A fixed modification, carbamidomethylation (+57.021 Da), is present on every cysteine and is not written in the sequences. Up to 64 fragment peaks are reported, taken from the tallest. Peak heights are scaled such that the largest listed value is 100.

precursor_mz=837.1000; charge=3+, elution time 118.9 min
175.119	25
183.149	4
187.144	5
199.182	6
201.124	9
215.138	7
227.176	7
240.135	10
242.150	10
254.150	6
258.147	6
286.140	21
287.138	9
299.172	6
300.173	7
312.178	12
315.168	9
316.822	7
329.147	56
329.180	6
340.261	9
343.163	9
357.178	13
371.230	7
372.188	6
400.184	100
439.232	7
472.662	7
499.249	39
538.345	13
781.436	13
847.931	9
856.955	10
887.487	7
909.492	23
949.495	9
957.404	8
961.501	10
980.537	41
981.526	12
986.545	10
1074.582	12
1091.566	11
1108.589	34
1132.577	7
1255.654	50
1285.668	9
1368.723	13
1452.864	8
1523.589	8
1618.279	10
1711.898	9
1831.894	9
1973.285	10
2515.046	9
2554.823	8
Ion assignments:
y1: 175.119
y2: 312.178
y4: 538.345
y6: 781.436
y7: 909.492
y8: 980.537
y9: 1108.589
y10: 1255.654
y11: 1368.723
y15: 1711.898
y16^2: 949.495
b3: 329.147
b4: 400.184
b5: 499.249
y9-NH3: 1091.566
y15-NH3^2: 847.931
a4: 372.188
internal LL-CO: 199.182
internal LL: 227.176
internal QL: 242.150
internal DAV: 286.140
internal TGQ: 287.138
internal GQL: 299.172
internal IW: 300.173
internal GDAV: 343.163
internal QDL: 357.178
Suggested sequence: [Carbamyl]-LGDAVIWGTGQLFQAQQDLLHR (secure)
Modified residues: carbamylation on the N-terminus; Chemical formula: C112H173N33O33; Bonds covered: 14 of 21; Organism: Homo sapiens; Residues whose order the peaks leave open: L1-D3, G8-Q11, Q17-D18

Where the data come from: The sample is from Homo sapiens. For digestion, trypsin was used. Spectra were acquired by HCD fragmentation.